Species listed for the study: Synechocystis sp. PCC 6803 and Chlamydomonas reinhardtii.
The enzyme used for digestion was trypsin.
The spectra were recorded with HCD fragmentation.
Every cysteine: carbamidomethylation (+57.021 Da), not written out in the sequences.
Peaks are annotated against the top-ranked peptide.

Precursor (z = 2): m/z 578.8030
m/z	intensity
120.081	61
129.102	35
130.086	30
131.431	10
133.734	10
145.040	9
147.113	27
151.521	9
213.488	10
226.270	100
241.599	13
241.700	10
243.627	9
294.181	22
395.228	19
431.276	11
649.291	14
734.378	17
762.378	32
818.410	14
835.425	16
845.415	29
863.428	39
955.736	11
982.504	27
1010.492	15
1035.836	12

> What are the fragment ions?
147.113 -> y1 +K, 294.181 -> y2 +F, 395.228 -> y3 +T, 649.291 -> b5, 762.378 -> b6 +L, 863.428 -> b7 +T, 1010.492 -> b8 +F, 129.102 -> y1-H2O, 130.086 -> y1-NH3, 835.425 -> y7-H2O, 845.415 -> b7-H2O, 734.378 -> a6, 982.504 -> a8, 120.081 -> imm(F)

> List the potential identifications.
FREESLTFK
Posterior probability: 98%
Not ruled out: none

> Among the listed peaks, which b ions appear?
b5, b6, b7 and b8.